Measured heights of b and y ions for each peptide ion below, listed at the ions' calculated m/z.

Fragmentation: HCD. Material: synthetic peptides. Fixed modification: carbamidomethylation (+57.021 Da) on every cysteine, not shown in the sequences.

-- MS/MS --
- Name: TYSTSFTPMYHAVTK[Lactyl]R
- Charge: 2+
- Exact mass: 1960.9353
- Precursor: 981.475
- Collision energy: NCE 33
175.12=122 y1
265.12=164 b2
352.15=62 b3
375.24=23 y2
453.20=6 b4
476.28=81 y3
539.28=13 y8^2
575.35=70 y4
587.81=143 y9^2
638.33=55 y10^2
646.39=147 y5
687.30=7 b6
711.86=13 y11^2
755.38=16 y12^2
783.45=193 y6
788.35=10 b7
805.90=25 y13^2
849.42=24 y14^2
946.51=106 y7
1077.55=40 y8
1174.60=1000 y9
1275.65=252 y10
1316.56=9 b11
1387.60=9 b12
1422.72=137 y11
1509.75=121 y12
1610.80=44 y13
1697.83=65 y14

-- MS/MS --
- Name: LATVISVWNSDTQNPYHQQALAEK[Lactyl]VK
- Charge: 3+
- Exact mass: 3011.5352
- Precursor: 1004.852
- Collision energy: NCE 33
147.11=252 y1
185.13=474 b2
246.18=91 y2
286.18=533 b3
385.24=452 b4
446.30=403 y3
498.33=112 b5
575.34=259 y4
646.38=362 y5
742.40=261 y12^2
759.46=241 y6
799.42=180 y13^2
830.50=158 y7
913.97=264 y15^2
958.56=269 y8
971.49=257 y16^2
1015.00=281 y17^2
1072.02=647 y18^2
1086.62=471 y9
1165.06=1000 y19^2
1214.60=262 y20^2
1223.67=346 y10
1258.11=834 y21^2
1314.66=331 y22^2
1483.79=748 y12
1597.83=211 y13
1826.94=113 y15

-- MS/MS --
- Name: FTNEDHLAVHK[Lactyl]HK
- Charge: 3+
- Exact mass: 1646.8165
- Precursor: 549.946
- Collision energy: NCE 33
147.11=423 y1
249.12=270 b2
284.17=427 y2
311.18=57 y4^2
360.71=33 y5^2
396.23=49 y6^2
452.77=60 y7^2
484.29=328 y3
492.21=47 b4
521.30=401 y8^2
578.81=260 y9^2
607.24=31 b5
621.35=400 y4
643.34=190 y10^2
682.83=117 b11^2
700.36=1000 y11^2
720.42=314 y5
744.29=70 b6
750.88=891 y12^2
791.45=591 y6
904.54=328 y7
1041.60=90 y8
1156.62=65 y9

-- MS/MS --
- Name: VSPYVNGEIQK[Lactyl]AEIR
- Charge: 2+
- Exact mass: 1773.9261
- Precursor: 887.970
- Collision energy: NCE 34
175.12=324 y1
187.11=62 b2
284.16=41 b3
288.20=325 y2
417.25=87 y3
447.22=237 b4
488.28=192 y4
546.29=72 b5
688.40=211 y5
816.46=366 y6
929.54=356 y7
1058.58=191 y8
1115.61=1000 y9

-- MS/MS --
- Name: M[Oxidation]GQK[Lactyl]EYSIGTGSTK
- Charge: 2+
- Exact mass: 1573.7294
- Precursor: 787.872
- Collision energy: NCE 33
147.11=126 y1
205.06=197 b2
248.16=154 y2
333.12=506 b3
335.19=102 y3
392.21=344 y4
493.26=232 y5
533.24=174 b4
550.28=1000 y6
621.81=38 y11^2
662.28=94 b5
663.37=363 y7
685.84=31 y12^2
750.40=653 y8
825.34=29 b6
912.38=26 b7
913.46=840 y9
1042.51=719 y10
1242.62=602 y11
1370.68=44 y12
1427.70=60 y13

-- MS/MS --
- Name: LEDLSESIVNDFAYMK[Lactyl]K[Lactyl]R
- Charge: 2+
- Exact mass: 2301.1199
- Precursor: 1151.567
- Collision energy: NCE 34
175.12=559 y1
243.13=381 b2
358.16=1000 b3
375.24=172 y2
471.24=67 b4
558.28=88 b5
575.35=294 y3
706.39=338 y4
869.45=332 y5
940.49=356 y6
1087.56=994 y7
1202.59=354 y8
1316.63=855 y9
1415.70=903 y10
1528.78=264 y11
1615.81=427 y12
1744.86=142 y13
1831.89=164 y14

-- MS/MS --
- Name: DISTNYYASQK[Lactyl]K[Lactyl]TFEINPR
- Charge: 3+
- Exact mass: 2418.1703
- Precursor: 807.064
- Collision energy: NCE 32
175.12=301 y1
229.12=284 b2
272.17=483 y2
316.15=95 b3
386.21=534 y3
417.20=100 b4
499.30=306 y4
531.24=74 b5
628.34=411 y5
694.30=128 b6
746.39=9 y11^2
772.37=13 b12^2
775.41=609 y6
876.46=1000 y7
1076.57=372 y8
1276.69=55 y9
1343.61=48 b11
1491.78=13 y11
1562.82=10 y12
1725.88=5 y13
1888.94=18 y14

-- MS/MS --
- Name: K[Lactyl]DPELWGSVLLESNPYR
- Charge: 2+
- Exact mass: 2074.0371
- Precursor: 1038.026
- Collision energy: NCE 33
175.12=104 y1
316.15=297 b2
338.18=10 y2
413.20=47 b3
435.24=147 y3
542.25=170 b4
549.28=69 y4
636.31=222 y5
655.33=161 b5
765.35=188 y6
841.41=94 b6
878.44=216 y7
880.45=47 y15^2
898.43=38 b7
985.46=20 b8
991.52=349 y8
1084.53=18 b9
1090.59=177 y9
1177.62=216 y10
1234.64=1000 y11
1420.72=705 y12
1533.81=213 y13
1662.85=35 y14
1759.90=141 y15

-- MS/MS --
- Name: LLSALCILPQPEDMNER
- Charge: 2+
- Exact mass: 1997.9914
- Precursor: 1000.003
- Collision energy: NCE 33
175.12=76 y1
227.18=66 b2
304.16=17 y2
314.21=26 b3
385.24=79 b4
418.20=16 y3
498.33=28 b5
549.24=121 y4
558.24=13 y9^2
658.36=100 b6
664.27=36 y5
771.44=40 b7
890.37=180 y7
1018.43=26 y8
1115.48=1000 y9
1228.56=317 y10
1341.65=115 y11
1501.68=139 y12
1614.76=40 y13

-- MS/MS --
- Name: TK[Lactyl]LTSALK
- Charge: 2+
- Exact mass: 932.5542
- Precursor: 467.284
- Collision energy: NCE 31
147.11=531 y1
260.20=148 y2
302.17=461 b2
331.23=63 y3
394.23=8 b7^2
415.26=148 b3
416.76=91 y7^2
418.27=115 y4
516.30=18 b4
519.31=457 y5
632.40=1000 y6
674.37=18 b6
787.46=10 b7
832.51=156 y7

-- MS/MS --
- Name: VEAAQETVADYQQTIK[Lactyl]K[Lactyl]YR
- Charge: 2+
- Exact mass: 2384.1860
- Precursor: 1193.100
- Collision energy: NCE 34
175.12=248 y1
229.12=478 b2
300.16=504 b3
338.18=254 y2
371.19=183 b4
499.25=107 b5
538.30=308 y3
628.29=60 b6
729.34=52 b7
738.41=444 y4
851.50=193 y5
952.55=308 y6
1080.60=288 y7
1208.66=323 y8
1371.73=555 y9
1486.75=601 y10
1557.79=1000 y11
1656.86=315 y12
1757.91=257 y13
1886.95=155 y14

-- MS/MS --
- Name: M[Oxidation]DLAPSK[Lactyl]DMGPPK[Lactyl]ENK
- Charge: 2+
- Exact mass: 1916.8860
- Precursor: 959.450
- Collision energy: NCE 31
147.11=56 y1
261.16=86 y2
263.07=544 b2
376.15=1000 b3
447.19=162 b4
544.24=9 b5
590.31=31 y4
631.28=28 b6
644.32=7 y10^2
687.37=77 y5
736.36=198 y12^2
771.88=10 y13^2
784.42=258 y6
841.44=172 y7
972.48=264 y8
1077.46=7 b9
1087.51=113 y9
1287.62=54 y10
1374.66=76 y11
1471.71=464 y12
1528.70=16 b13
1542.75=21 y13
1655.83=17 y14